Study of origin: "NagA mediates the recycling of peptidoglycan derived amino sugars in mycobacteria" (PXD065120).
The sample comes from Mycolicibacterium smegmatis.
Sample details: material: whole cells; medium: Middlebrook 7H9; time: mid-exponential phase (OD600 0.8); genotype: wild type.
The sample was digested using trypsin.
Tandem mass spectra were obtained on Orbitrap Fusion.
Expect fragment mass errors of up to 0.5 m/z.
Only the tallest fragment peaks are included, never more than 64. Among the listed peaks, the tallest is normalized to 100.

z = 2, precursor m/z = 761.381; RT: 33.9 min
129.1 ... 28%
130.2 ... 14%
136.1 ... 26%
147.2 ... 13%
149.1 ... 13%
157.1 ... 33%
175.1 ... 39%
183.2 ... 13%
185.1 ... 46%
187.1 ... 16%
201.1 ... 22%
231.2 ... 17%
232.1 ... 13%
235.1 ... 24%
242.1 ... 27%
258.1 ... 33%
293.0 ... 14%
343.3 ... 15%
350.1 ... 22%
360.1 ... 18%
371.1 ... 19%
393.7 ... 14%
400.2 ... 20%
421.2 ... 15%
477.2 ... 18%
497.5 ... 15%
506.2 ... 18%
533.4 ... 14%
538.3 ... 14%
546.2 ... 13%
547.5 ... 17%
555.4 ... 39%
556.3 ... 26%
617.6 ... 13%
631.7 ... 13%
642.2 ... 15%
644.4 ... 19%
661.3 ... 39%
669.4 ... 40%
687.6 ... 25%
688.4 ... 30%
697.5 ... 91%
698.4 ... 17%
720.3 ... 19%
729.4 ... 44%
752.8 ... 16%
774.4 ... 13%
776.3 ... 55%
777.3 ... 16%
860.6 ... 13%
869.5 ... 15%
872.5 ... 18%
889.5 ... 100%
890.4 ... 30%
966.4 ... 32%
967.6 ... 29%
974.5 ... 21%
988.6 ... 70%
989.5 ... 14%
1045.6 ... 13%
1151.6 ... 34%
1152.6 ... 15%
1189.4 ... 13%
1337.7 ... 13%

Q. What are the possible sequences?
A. LAGEYVLDDENRK - 0.99

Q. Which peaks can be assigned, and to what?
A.
mz,ion
129.1,y1-H2O
136.1,Y immonium
147.2,y1
157.1,a2
185.1,b2
242.1,b3
343.3,a4
371.1,b4
400.2,y3-NH3
506.2,a5
546.2,y4
644.4,y5-NH3
661.3,y5
669.4,y11^2
688.4,b12^2
776.3,y6
777.3,y6 13C
889.5,y7
890.4,y7 13C
988.6,y8
989.5,y8 13C
1151.6,y9
1152.6,y9 13C
1337.7,y11

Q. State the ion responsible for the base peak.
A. At m/z 889.5 the ion is y7, which denotes the last 7 residues (LDDENRK), charge 1+.

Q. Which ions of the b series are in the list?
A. b2, b3, b4 and b12.

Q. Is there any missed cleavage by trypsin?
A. 1, located after R12.

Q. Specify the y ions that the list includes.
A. y1, y4, y5, y6, y7, y8, y9 and y11.